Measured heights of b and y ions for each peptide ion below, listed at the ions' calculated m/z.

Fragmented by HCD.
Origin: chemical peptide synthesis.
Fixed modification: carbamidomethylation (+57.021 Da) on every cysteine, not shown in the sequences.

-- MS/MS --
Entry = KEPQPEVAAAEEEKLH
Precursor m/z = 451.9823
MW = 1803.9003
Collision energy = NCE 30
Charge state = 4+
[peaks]
156.077|59 (y1)
199.132|3 (y3++)
242.132|3 (b4++)
258.145|12 (b2)
263.653|2 (y4++)
269.161|9 (y2)
290.658|3 (b5++)
333.170|4 (y9+++)
355.198|12 (b3)
366.193|3 (y10+++)
392.695|8 (y6++)
397.256|5 (y3)
404.714|2 (b7++)
428.214|38 (y7++)
441.558|49 (y12+++)
463.733|56 (y8++)
483.256|100 (b4)
499.251|64 (y9++)
511.269|2 (b10++)
526.298|11 (y4)
548.785|49 (y10++)
613.307|9 (y11++)
640.312|5 (b12++)
655.341|27 (y5)
661.833|21 (y12++)
709.352|24 (b6)
784.384|23 (y6)
808.420|4 (b7)
855.421|25 (y7)
926.458|15 (y8)
997.495|8 (y9)

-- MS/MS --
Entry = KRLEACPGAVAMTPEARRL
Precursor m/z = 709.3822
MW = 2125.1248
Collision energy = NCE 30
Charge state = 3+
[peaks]
132.102|19 (y1)
258.174|58 (y4++)
285.203|22 (b2)
288.203|28 (y2)
371.222|20 (y6++)
421.746|17 (y7++)
456.740|27 (b8++)
487.266|13 (y8++)
492.258|100 (b9++)
522.785|22 (y9++)
527.330|18 (b4)
541.792|79 (b10++)
572.319|21 (y10++)
577.311|57 (b11++)
636.348|20 (y12++)
642.831|12 (b12++)
684.874|39 (y13++)
693.355|31 (b13++)
741.437|40 (y6)
758.398|15 (b6)
800.408|55 (y15++)
864.930|26 (y16++)
912.472|16 (b8)
921.472|84 (y17++)
983.509|36 (b9)
999.522|28 (y18++)
1044.562|25 (y9)

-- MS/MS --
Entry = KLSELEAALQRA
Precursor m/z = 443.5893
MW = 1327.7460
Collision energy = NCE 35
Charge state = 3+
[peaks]
187.611|1 (y3++)
242.186|5 (b2)
244.153|9 (y4++)
246.156|10 (y2)
279.672|2 (y5++)
315.190|1 (y6++)
329.218|3 (b3)
350.697|2 (b6++)
374.215|79 (y3)
386.216|1 (b7++)
458.261|25 (b4)
487.299|100 (y4)
558.336|74 (y5)
571.345|31 (b5)
629.373|51 (y6)
700.388|27 (b6)
758.416|8 (y7)
771.425|16 (b7)
842.462|6 (b8)

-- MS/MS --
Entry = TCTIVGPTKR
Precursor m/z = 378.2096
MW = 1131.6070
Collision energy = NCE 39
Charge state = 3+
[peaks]
175.119|62 (y1)
251.161|26 (y4++)
262.086|22 (b2)
279.672|23 (y5++)
303.214|13 (y2)
329.206|7 (y6++)
363.133|10 (b3)
385.748|4 (y7++)
404.262|29 (y3)
501.314|23 (y4)
558.336|100 (y5)
657.404|73 (y6)
770.488|11 (y7)
871.536|3 (y8)

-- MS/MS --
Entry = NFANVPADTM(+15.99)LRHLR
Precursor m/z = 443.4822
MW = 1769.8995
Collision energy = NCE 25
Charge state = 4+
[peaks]
175.119|2 (y1)
262.119|14 (b2)
333.156|12 (b3)
409.221|70 (y10+++)
425.262|1 (y3)
447.199|22 (b4)
471.769|11 (y7++)
529.282|26 (y8++)
546.267|14 (b5)
564.801|46 (y9++)
613.327|100 (y10++)
662.861|1 (y11++)
719.883|1 (y12++)

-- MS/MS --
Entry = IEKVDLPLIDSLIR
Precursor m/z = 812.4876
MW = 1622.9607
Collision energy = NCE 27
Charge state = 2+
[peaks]
175.119|5 (y1)
243.134|7 (b2)
288.203|1 (y2)
371.229|12 (b3)
470.297|28 (b4)
488.319|9 (y4)
585.324|22 (b5)
603.346|7 (y5)
691.424|62 (y12++)
698.408|39 (b6)
716.430|4 (y6)
755.946|12 (y13++)
795.461|2 (b7)
829.514|3 (y7)
908.545|2 (b8)
926.567|100 (y8)
1021.629|3 (b9)
1039.651|23 (y9)
1136.656|4 (b10)
1154.678|53 (y10)
1253.746|36 (y11)
1381.841|6 (y12)

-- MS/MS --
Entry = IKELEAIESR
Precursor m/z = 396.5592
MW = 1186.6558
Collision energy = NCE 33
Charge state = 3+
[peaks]
131.579|1 (y2++)
175.119|19 (y1)
186.118|1 (b3++)
242.186|5 (b2)
252.642|4 (y4++)
262.151|60 (y2)
307.181|1 (b5++)
342.700|1 (b6++)
371.229|10 (b3)
391.194|100 (y3)
484.313|3 (b4)
504.278|29 (y4)
537.793|2 (y9++)
575.315|24 (y5)
613.356|3 (b5)
684.393|7 (b6)
704.357|3 (y6)
797.477|1 (b7)
817.441|3 (y7)
946.484|2 (y8)

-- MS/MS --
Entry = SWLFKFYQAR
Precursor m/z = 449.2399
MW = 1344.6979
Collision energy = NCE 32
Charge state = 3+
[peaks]
175.119|12 (y1)
246.156|7 (y2)
269.143|1 (y4++)
274.119|37 (b2)
342.677|1 (y5++)
374.215|14 (y3)
387.203|2 (b3)
406.724|34 (y6++)
480.259|17 (y7++)
536.801|12 (y8++)
537.278|48 (y4)
550.782|1 (b8++)
586.300|1 (b9++)
629.840|1 (y9++)
684.346|100 (y5)
809.434|1 (b6)
812.441|39 (y6)
959.510|9 (y7)
1072.594|1 (y8)

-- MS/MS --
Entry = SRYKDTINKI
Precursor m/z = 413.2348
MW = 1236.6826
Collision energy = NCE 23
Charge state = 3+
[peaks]
132.102|30 (y1)
244.140|10 (b2)
260.197|8 (y2)
268.153|9 (b4++)
294.689|6 (y5++)
325.666|55 (b5++)
352.203|2 (y6++)
374.240|24 (y3)
376.190|16 (b6++)
432.732|9 (b7++)
487.324|21 (y4)
489.754|9 (b8++)
497.782|3 (y8++)
535.299|23 (b4)
553.801|100 (b9++)
588.372|27 (y5)
650.326|18 (b5)
703.398|14 (y6)
751.373|5 (b6)
864.457|9 (b7)
978.500|7 (b8)

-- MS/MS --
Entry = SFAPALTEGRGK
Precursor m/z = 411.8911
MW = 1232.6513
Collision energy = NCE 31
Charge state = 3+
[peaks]
147.113|2 (y1)
204.134|2 (y2)
209.132|2 (y4++)
235.108|77 (b2)
306.145|8 (b3)
324.177|7 (y6++)
380.719|11 (y7++)
403.198|2 (b4)
416.238|12 (y8++)
417.257|29 (y4)
464.764|100 (y9++)
474.235|2 (b5)
500.283|37 (y10++)
544.280|1 (b11++)
546.299|30 (y5)
587.319|1 (b6)
647.347|89 (y6)
760.431|61 (y7)
831.468|60 (y8)
928.521|6 (y9)

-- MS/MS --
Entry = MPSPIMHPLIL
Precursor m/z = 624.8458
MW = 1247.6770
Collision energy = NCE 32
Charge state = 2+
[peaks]
132.102|20 (y1)
229.101|44 (b2)
245.186|43 (y2)
316.133|86 (b3)
397.688|24 (b7++)
446.214|23 (b8++)
455.323|48 (y4)
467.283|29 (y8++)
502.756|60 (b9++)
510.799|7 (y9++)
526.269|15 (b5)
559.326|36 (y10++)
657.310|10 (b6)
723.422|16 (y6)
794.369|76 (b7)
836.506|10 (y7)
891.422|4 (b8)
933.559|100 (y8)
1004.506|18 (b9)
1020.591|79 (y9)
1117.644|55 (y10)

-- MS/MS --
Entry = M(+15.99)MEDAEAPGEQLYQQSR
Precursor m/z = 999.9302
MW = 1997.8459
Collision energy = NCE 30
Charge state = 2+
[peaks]
175.119|2 (y1)
262.151|4 (y2)
279.083|10 (b2)
390.210|5 (y3)
408.126|6 (b3)
518.268|9 (y4)
523.153|9 (b4)
594.190|7 (b5)
603.299|4 (y10++)
638.818|1 (y11++)
681.331|9 (y5)
723.232|7 (b6)
794.270|11 (b7)
794.416|5 (y6)
922.474|6 (y7)
1051.517|2 (y8)
1108.538|6 (y9)
1205.591|100 (y10)
1276.628|26 (y11)
1405.671|9 (y12)
1476.708|5 (y13)
1591.735|3 (y14)
1720.777|3 (y15)

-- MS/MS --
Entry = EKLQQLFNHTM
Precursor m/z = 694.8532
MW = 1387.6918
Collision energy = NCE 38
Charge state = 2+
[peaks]
150.058|23 (y1)
251.106|48 (y2)
258.145|52 (b2)
371.229|100 (b3)
388.165|69 (y3)
499.287|12 (b4)
502.208|33 (y4)
569.804|2 (b9++)
620.328|2 (b10++)
627.346|7 (b5)
630.332|5 (y10++)
649.276|26 (y5)
740.430|6 (b6)
762.360|19 (y6)
887.499|3 (b7)
890.419|7 (y7)
1018.477|6 (y8)
1131.562|11 (y9)
1138.600|2 (b9)